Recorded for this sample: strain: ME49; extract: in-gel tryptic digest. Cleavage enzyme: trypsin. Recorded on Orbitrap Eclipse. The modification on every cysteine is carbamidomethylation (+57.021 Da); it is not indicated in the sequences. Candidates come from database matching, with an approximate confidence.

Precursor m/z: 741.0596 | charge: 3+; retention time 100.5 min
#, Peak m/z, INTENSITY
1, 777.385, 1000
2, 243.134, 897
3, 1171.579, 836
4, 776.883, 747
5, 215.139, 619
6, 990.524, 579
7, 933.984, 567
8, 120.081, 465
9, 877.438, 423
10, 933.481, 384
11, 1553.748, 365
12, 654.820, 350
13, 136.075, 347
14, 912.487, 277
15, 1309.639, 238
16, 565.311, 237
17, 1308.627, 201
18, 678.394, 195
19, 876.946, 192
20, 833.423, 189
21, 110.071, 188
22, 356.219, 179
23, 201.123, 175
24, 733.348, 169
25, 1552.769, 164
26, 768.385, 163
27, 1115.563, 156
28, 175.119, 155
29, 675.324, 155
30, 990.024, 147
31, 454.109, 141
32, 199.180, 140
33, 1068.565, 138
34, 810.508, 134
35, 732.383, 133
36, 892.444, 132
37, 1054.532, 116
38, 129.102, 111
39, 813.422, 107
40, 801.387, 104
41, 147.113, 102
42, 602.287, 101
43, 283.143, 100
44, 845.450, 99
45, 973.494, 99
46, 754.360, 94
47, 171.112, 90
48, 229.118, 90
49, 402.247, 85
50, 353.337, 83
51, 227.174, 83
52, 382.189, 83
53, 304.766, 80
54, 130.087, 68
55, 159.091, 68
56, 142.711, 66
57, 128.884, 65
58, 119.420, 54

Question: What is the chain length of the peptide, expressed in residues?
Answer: Residue count: 19.

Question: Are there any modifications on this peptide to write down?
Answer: Nope.

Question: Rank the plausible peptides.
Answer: LEILSLPFHGSDAYLYLNR 0.99

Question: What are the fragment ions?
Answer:
ion	m/z
Imm-H	110.071
Imm-F	120.081
Imm-Y	136.075
y1	175.119
int IL-CO	199.180
int LS	201.123
a2	215.139
int IL	227.174
b2	243.134
b3	356.219
int PFH	382.189
y3	402.247
y4	565.311
y11++	654.820
y5	678.394
y13++	776.883
y13++ isotope	777.385
y14++	833.423
y15++	876.946
y7	912.487
y16++	933.481
y16++ isotope	933.984
y17++	990.024
y18++	1054.532
y10	1171.579
y11	1308.627
y11 isotope	1309.639
y13	1552.769

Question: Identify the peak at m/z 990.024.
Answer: m/z 990.024 is identified as y17++, representing the last 17 residues (ILSLPFHGSDAYLYLNR), charge 2+.

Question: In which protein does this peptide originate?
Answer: Protein-serine/threonine kinase (TGME49_219682, S8EUE1), residues 702 to 720.

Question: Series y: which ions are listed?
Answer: y1, y3, y4, y5, y7, y10, y11, y13, y14, y15, y16, y17 and y18.